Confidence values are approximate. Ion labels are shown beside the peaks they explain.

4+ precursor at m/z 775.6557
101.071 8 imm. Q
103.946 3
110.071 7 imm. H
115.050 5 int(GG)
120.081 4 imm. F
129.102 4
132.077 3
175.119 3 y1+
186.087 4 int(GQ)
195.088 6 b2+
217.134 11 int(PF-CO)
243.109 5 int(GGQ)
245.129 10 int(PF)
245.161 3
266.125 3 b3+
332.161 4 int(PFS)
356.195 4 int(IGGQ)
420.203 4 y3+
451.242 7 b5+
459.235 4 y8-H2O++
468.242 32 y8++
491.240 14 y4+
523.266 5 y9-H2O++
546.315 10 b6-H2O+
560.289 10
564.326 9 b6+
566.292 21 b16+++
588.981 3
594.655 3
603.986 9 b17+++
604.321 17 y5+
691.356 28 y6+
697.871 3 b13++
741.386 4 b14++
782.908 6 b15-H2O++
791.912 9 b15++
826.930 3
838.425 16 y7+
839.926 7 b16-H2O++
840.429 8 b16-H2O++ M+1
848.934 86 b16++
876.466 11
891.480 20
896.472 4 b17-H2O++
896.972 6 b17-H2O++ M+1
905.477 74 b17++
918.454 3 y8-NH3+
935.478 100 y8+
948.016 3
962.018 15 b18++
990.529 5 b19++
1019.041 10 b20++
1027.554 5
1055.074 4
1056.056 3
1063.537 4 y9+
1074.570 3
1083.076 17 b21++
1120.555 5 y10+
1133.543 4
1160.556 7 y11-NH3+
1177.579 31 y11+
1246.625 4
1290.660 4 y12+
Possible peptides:
- HGAGKIPFVRMEASTNLIGGQPFSIANMR (99%)
PTMs: none
Elemental formula: C136H219N41O38S2
Monoisotopic mass: 3098.5906 Da
Mass error: +1.0 ppm
Intensity explained: 88%
Source protein: Tryptophanase (Amuc_1995, B2UP35)
Order not shown by the fragments: H1-G2, G4-K5, P7-A13, N27-M28

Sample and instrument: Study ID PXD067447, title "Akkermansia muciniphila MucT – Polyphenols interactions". Source organism: Akkermansia muciniphila ATCC BAA-835. The sample: strain: MucT (ATCC BAA-835); material: cells; medium: basal medium; treatment: vehicle control; time: 12 h. Proteins were proteolysed with trypsin. Fragment spectra were generated by HCD and measured on Orbitrap Exploris 480.